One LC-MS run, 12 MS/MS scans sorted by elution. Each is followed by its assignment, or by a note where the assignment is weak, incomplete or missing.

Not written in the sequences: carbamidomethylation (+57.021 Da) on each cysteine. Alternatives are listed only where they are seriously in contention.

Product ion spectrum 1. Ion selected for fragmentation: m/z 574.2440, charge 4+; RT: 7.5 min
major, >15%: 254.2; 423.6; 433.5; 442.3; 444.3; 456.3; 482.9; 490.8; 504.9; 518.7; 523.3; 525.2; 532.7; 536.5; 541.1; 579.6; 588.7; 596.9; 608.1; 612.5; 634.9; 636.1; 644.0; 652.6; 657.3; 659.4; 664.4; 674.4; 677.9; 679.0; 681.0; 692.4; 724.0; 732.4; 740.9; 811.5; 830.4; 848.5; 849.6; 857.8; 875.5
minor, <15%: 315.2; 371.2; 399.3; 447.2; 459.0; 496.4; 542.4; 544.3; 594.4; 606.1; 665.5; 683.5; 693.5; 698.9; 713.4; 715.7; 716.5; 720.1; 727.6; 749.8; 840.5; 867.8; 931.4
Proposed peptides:
* RPYQEGT[Dehydrated]PCSQCPSGYHCK, probability 0.70
* RPYQE[Dehydrated]GTPCSQCPSGYHCK, probability 0.10
* none of these, probability 0.20
Same sequence; the site is what is uncertain.
Protein's organism: Homo sapiens
Matched peaks, assuming the first:
254.2  b2
399.3  b3-H2O
444.3  y3
456.3  b8^2
536.5  b9^2
541.1  y14^3
579.6  b10^2
612.5  y10^2
644.0  b11^2
664.4  y5
665.5  y5 isotope
674.4  b5
681.0  y17^3
692.4  y11^2
713.4  b6-H2O or y18^3
724.0  b12^2
740.9  y12^2
830.4  y7-H2O
848.5  y7
849.6  y7 isotope
875.5  y15^2

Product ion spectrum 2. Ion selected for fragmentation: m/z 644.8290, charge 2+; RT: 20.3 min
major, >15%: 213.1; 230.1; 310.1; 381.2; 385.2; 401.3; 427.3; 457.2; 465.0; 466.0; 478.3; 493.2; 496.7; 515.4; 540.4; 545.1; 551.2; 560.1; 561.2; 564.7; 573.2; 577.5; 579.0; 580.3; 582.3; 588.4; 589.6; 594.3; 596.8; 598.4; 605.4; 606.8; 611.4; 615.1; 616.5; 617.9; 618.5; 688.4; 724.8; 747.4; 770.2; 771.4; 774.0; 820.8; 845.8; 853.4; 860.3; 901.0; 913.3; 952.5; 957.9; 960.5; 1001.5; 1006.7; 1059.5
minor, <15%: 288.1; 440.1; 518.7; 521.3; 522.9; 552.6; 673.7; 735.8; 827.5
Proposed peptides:
* TQVS[Formyl]TQAEQLR, probability 0.85
* none of these, probability 0.15
Molecular formula: C52H89N17O21 | Protein's organism: Homo sapiens
Matched peaks:
213.1  b2-NH3
230.1  b2
288.1  y2
427.3  b4-NH3
545.1  y4 or b5
594.3  y10^2
616.5  y5
960.5  y8
1001.5  b9
1059.5  y9

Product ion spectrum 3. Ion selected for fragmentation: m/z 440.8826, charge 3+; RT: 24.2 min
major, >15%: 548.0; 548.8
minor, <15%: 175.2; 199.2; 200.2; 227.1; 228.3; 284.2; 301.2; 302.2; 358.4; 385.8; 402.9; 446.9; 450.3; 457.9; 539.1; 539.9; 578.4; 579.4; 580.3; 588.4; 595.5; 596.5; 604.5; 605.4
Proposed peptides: no confident match

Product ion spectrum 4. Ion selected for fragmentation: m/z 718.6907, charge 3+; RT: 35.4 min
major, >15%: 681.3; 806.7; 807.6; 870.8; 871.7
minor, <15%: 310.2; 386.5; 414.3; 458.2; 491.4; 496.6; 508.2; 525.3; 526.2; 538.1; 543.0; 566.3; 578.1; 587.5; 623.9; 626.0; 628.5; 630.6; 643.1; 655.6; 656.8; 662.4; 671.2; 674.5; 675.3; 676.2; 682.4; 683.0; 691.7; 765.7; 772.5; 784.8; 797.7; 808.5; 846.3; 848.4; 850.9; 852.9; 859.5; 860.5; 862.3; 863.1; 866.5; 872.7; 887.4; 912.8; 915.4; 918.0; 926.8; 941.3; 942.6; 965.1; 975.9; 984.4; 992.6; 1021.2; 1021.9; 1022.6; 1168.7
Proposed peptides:
* LGN[Deamidated]QEPGGQTALKSPPGVCSR, probability 0.65
* LGNQ[Deamidated]EPGGQTALKSPPGVCSR, probability 0.25
Same sequence; the site is what is uncertain.
Protein's organism: Homo sapiens
Matched peaks, assuming the first:
414.3  b4
525.3  b5-H2O
662.4  y19^3
675.3  y6
681.3  y20^3
772.5  y7
806.7  y16^2
859.5  y8
862.3  y17-H2O^2 or y17-NH3^2
870.8  y17^2
992.6  y19^2
1021.2  y20^2

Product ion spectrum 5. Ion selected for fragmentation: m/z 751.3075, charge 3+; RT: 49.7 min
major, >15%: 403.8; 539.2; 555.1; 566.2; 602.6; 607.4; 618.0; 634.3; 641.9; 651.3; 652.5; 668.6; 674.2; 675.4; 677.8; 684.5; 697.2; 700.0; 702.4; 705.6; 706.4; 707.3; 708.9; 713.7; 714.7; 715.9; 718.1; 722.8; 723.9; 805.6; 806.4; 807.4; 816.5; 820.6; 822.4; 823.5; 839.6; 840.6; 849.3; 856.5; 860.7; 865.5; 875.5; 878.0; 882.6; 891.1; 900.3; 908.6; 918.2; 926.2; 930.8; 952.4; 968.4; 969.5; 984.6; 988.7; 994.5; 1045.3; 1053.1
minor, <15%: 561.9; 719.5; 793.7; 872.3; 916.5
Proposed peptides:
* MHSM[Oxidation]NGFM[Dioxidation]YGNQPGLTMCK, probability 0.35
* M[Oxidation]HSMNGFM[Dioxidation]YGNQPGLTMCK, probability 0.20
* MHSMNGFM[Dioxidation]YGNQPGLTM[Oxidation]CK, probability 0.15
* M[Oxidation]HSM[Dioxidation]NGFMYGNQPGLTMCK, probability 0.05
* none of these, probability 0.25
Same sequence; the site is what is uncertain.
Matched peaks, assuming the first:
539.2  y4
674.2  b6
723.9  b12^2
806.4  y7
807.4  y7 isotope
875.5  y15^2
916.5  y8-H2O

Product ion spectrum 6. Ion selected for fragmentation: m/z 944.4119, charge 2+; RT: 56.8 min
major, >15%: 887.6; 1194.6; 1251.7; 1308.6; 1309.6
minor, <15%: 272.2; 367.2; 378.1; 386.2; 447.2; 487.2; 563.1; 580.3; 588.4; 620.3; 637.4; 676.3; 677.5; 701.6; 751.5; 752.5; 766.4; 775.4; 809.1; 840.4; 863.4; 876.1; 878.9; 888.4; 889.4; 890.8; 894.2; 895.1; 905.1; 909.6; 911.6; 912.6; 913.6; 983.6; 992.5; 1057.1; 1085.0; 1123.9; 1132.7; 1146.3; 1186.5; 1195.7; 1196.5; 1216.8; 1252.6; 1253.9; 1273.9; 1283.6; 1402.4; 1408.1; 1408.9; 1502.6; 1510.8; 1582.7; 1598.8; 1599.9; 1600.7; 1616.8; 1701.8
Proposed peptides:
* NPDGD[Dehydrated]VGGPWCYTTNPR, probability 0.60
* NPD[Dehydrated]GDVGGPWCYTTNPR, probability 0.30
Same sequence; the site is what is uncertain.
Protein's organism: Homo sapiens
Matched peaks, assuming the first:
272.2  y2
367.2  b4-NH3
386.2  y3
487.2  y4
580.3  b6
588.4  y5
620.3  b7-NH3
637.4  b7
676.3  b8-H2O
677.5  b8-NH3
751.5  y6
878.9  y16-H2O^2 or y16-NH3^2
887.6  y16^2
911.6  y7
1194.6  y9
1195.7  y9 isotope
1251.7  y10
1252.6  y10 isotope
1283.6  b12-NH3
1308.6  y11
1309.6  y11 isotope
1502.6  b14
1598.8  b15-H2O
1599.9  b15-NH3
1600.7  b15-NH3 isotope
1616.8  b15

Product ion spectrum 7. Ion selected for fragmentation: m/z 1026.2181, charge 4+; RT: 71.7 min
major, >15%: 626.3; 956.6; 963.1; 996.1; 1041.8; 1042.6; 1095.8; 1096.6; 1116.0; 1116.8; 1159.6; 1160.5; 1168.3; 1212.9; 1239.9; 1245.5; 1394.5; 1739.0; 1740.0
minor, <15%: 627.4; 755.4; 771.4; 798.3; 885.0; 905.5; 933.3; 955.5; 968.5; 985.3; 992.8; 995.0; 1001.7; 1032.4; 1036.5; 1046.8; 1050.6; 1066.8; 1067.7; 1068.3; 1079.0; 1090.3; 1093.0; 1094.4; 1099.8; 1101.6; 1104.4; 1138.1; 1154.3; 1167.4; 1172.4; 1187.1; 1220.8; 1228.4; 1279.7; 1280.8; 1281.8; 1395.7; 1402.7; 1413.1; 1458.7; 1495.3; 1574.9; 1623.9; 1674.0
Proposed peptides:
* AHGEDDGEEILLDTQCQGLPRPEPQEACSLEPCPPR isolated at M+1, probability 0.90
Molecular formula: C169H266N50O63S3 | Protein's organism: Homo sapiens
Matched peaks:
626.3  y5
627.4  y5 isotope
755.4  y6
955.5  y8
956.6  b17^2
985.3  b18^2
1032.4  b19-H2O^2
1041.8  b19^2
1090.3  b20^2
1095.8  y19^2
1168.3  b21^2
1239.9  y21^2
1279.7  b12
1394.5  b13
1458.7  b26^2
1674.0  b30^2
1739.0  y30^2

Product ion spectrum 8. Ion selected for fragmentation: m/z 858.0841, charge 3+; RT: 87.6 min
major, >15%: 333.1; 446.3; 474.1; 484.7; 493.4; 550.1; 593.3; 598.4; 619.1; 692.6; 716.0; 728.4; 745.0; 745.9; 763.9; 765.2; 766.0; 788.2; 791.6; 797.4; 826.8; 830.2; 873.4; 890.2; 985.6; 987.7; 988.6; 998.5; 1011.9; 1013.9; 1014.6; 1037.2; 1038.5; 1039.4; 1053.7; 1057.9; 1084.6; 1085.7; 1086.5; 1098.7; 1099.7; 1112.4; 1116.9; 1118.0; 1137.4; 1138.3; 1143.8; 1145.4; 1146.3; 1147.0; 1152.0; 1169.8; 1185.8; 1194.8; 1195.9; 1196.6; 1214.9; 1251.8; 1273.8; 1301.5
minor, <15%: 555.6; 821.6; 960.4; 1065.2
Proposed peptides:
* [Formyl]-GMTRPLSTLISSSQSCQYTLDAK, probability 0.30
* none of these, probability 0.70
Matched peaks:
333.1  y3
446.3  y4
493.4  b9^2
550.1  b10^2
593.3  b11^2
788.2  b15^2
821.6  y7-NH3
985.6  b9
998.5  y8
1013.9  b18^2
1085.7  y9
1098.7  b10
1099.7  b10 isotope
1185.8  b11
1196.6  y10-NH3

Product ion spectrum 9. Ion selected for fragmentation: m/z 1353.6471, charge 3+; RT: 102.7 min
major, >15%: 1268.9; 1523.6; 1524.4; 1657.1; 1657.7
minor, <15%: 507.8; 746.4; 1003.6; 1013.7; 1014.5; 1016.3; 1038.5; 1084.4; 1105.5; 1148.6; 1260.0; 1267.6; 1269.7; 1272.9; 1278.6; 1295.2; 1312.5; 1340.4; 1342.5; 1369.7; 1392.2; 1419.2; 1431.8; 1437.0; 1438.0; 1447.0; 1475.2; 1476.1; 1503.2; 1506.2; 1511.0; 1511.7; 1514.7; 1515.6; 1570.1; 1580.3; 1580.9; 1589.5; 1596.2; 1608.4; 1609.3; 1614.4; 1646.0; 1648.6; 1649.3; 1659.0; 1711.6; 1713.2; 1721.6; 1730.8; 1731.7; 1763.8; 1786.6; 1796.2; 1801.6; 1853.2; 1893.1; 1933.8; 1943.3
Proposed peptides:
* LLQDEFPGIPSPLDAAVECHR[Deamidated]GECQAEGVLFFQGDR, probability 0.55
* LLQDEFPGIPSPLDAAVECHRGECQ[Deamidated]AEGVLFFQGDR, probability 0.10
* none of these, probability 0.35
Same sequence; the site is what is uncertain.
Matched peaks, assuming the first:
746.4  b6
1013.7  b9
1014.5  b9 isotope
1016.3  y27^3
1038.5  y9
1105.5  y30^3
1148.6  y19^2
1268.9  y22^2
1431.8  y25^2
1475.2  y26^2
1514.7  y27-H2O^2
1523.6  y27^2
1589.5  b29^2
1646.0  b30^2
1648.6  y30-H2O^2 or y30-NH3^2
1657.7  y30^2
1730.8  y31^2
1763.8  b17
1853.2  y33^2
1893.1  b18

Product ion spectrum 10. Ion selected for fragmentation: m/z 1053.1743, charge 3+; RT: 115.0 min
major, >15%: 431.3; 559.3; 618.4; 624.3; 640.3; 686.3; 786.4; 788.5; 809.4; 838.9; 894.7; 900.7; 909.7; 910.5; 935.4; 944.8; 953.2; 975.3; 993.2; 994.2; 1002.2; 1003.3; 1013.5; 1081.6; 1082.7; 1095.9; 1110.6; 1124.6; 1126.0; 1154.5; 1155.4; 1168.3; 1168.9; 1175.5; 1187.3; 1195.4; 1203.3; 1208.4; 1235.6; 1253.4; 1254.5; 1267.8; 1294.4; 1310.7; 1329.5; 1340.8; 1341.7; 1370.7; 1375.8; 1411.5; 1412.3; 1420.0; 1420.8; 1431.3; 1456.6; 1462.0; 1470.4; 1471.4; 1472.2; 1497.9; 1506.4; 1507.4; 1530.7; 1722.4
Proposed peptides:
* KDPEGLFLQDNIVAEFSVDETGQM[Oxidation]SATAK isolated at M+1, probability 0.45
* KDPEGLFLQDN[Deamidated]IVAEFSVDETGQM[Oxidation]SATAK, probability 0.25
* KDPEGLFLQ[Deamidated]DNIVAEFSVDETGQM[Oxidation]SATAK, probability 0.10
* none of these, probability 0.20
Protein's organism: Homo sapiens
Matched peaks, assuming the first:
624.3  y6
640.3  b6
686.3  b12^2
809.4  y8
910.5  y9
1002.2  b18^2
1154.5  y11
1155.4  y11 isotope
1203.3  b22^2
1253.4  y12
1254.5  y12 isotope
1340.8  b24^2
1370.7  b12
1420.0  b26^2
1470.4  b27^2

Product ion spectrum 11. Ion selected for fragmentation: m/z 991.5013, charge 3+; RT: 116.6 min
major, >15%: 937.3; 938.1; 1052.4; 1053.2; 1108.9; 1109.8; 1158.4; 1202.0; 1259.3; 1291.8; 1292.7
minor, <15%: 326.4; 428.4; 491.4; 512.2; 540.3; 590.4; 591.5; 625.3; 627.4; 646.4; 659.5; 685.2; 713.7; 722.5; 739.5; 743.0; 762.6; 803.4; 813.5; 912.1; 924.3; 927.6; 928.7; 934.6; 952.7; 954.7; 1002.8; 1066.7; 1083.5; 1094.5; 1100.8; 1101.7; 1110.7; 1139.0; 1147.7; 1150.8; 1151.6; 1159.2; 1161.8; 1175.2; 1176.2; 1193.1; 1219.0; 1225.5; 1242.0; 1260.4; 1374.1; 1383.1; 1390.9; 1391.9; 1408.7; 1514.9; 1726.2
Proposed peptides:
* LNDLN[Deamidated]SVLVMPTFHVPFTDLQVPSCK, probability 0.65
* LN[Deamidated]DLNSVLVMPTFHVPFTDLQVPSCK, probability 0.10
* none of these, probability 0.25
Same sequence; the site is what is uncertain.
Matched peaks, assuming the first:
428.4  a4
491.4  y4
590.4  y5
813.5  y7-H2O
937.3  y16^2
952.7  b9-NH3
1002.8  y17^2
1052.4  y18^2
1100.8  b10
1108.9  y19^2
1158.4  y20^2
1202.0  y21^2
1242.0  b22^2
1259.3  y22^2
1291.8  y11
1292.7  y11 isotope
1390.9  y12
1391.9  y12 isotope

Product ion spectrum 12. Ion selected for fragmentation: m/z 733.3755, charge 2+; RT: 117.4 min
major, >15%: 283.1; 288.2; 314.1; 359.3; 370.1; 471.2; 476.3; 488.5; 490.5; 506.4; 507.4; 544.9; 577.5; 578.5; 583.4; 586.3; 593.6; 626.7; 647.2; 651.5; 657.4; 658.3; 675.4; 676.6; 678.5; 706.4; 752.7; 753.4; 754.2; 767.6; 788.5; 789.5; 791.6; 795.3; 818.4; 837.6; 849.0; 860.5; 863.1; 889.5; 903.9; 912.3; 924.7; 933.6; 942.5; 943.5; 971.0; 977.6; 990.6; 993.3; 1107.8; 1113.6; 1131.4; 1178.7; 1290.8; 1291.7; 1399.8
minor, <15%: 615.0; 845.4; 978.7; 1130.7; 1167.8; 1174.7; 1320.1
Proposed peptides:
* [Formyl]-GGSASTWLTAFALR, probability 0.75
* GGS[Formyl]ASTWLTAFALR, probability 0.10
* none of these, probability 0.15
Same sequence; the site is what is uncertain.
Protein's organism: Homo sapiens
Matched peaks, assuming the first:
283.1  b4-H2O
288.2  y2
359.3  y3
471.2  b6-H2O
488.5  y4-H2O
506.4  y4
507.4  y4 isotope
577.5  y5
578.5  y5 isotope
583.4  y10^2
657.4  b7-H2O
675.4  b7
678.5  y6
788.5  b8
789.5  b8 isotope
791.6  y7
889.5  b9
942.5  b10-H2O
977.6  y8
978.7  y8 isotope
1178.7  b12
1291.7  b13

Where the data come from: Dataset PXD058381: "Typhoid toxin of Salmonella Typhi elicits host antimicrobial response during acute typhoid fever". The sample derives from Homo sapiens. Sample conditions: material: blood plasma, immunodepleted of 14 abundant proteins. The protease here was trypsin. Tandem mass spectra were obtained on LTQ Orbitrap Elite by means of CID fragmentation. Fragments were measured at unit resolution, so match them within 0.5 m/z.